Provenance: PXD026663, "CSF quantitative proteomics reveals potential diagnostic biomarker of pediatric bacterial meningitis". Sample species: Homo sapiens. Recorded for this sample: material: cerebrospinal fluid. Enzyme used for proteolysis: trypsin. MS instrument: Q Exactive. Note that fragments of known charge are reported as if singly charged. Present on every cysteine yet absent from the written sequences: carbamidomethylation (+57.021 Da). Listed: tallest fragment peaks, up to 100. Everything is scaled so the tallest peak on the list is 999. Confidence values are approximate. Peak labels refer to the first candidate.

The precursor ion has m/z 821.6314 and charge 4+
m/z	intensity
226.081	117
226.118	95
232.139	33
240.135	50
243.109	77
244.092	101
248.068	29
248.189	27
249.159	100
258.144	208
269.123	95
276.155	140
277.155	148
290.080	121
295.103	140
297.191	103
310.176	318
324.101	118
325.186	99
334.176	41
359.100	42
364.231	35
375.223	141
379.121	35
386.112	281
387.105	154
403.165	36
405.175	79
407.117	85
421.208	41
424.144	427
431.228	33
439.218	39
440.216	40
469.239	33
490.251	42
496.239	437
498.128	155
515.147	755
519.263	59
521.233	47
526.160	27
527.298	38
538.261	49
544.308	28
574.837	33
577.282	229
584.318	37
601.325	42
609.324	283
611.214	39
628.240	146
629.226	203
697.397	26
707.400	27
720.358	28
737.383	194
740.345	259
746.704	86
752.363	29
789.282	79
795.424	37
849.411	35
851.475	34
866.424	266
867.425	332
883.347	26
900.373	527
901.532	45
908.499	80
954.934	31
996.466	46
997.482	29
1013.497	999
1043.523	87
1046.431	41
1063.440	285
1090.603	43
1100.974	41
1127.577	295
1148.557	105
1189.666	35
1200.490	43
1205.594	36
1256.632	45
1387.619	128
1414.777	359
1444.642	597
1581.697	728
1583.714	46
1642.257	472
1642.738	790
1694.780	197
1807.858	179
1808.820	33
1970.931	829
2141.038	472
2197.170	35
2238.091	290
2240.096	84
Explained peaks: 276.16 is y2, 375.22 is y3, 490.25 is y4, 577.28 is y5, 740.35 is y6, 900.37 is y7, 1063.44 is y8, 1387.62 is y11, 1444.64 is y12, 1581.70 is y13, 1694.78 is y14, 1807.86 is y15, 1970.93 is y16, 2141.04 is y18, 2238.09 is y19, 746.70 is y19 3+, 258.14 is b3, 469.24 is b5, 1046.43 is b11, 1200.49 is b13, 997.48 is b20 2+, 883.35 is y7-NH3, 240.14 is b3-H2O, 538.26 is b6-H2O, 1642.26 is prec 2+, 244.09 is int AN[+0.9840]G, 269.12 is int GPN, 325.19 is int PNL, 334.18 is int GLY, 364.23 is int LIH, 431.23 is int PGLY, 526.16 is int CYSD, 527.30 is int YLIH
First choice: SLGPNSCSAN[+0.9840]GPGLYLIHGPNLYCYSDVEK - 0.80